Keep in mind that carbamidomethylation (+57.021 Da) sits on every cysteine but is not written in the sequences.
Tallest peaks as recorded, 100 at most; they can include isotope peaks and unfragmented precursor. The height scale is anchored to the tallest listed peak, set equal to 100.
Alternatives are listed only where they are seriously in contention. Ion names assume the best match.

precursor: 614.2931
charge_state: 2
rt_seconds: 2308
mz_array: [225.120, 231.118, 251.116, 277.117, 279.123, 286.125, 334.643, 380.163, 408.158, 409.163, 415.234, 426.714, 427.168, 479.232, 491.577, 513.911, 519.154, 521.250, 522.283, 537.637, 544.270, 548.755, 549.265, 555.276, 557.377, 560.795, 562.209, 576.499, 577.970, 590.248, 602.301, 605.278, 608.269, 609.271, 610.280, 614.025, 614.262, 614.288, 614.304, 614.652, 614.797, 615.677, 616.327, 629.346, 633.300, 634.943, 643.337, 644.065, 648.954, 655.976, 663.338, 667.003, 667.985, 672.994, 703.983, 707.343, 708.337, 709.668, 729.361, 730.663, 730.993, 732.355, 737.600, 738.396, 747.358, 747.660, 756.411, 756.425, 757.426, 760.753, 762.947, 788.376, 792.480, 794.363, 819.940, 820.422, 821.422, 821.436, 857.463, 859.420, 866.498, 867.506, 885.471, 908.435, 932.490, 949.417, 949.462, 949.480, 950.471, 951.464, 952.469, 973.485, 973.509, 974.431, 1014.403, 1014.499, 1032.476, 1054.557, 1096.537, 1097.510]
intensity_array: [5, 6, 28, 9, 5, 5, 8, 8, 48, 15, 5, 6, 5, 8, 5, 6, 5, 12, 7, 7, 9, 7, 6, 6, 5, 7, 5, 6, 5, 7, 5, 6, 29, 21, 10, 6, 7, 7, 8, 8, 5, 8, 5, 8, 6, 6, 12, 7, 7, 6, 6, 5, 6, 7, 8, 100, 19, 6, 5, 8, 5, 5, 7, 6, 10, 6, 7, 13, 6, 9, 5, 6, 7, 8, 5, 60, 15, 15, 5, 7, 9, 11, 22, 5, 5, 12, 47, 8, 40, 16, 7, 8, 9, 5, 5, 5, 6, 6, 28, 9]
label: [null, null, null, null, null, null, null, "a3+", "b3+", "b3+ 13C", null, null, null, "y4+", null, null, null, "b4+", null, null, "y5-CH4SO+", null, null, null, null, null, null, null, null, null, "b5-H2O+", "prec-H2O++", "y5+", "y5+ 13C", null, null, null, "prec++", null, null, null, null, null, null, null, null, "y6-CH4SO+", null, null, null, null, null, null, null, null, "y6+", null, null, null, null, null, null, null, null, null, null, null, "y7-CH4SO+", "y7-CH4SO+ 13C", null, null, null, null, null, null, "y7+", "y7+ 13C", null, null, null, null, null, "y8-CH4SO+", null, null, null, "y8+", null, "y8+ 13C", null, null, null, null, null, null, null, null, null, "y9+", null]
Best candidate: MFEIVEM[Oxidation]QGK
Estimated confidence: 99%
Mods: oxidation on M7
Molecular formula: C53H86N12O17S2
Intensity explained: 47%
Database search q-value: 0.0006
Source protein: L-erythro-3,5-diaminohexanoate dehydrogenase N-terminal domain-containing protein (NEF87_002591, A0ABY6HUP6)
Organism: Candidatus Lokiarchaeum
Precursor neutral mass: 1226.572 Da
Order taken from the database: M7-K10

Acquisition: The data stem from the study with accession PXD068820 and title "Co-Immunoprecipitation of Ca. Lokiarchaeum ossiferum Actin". Sample organism: Candidatus Lokiarchaeum ossiferum. Experimental condition: material: formaldehyde-crosslinked cell lysate; treatment: anti-Lokiactin antibody pull-down; extract: immunoprecipitation, on-bead digest. The digesting enzyme was trypsin. The peptides were measured on timsTOF HT.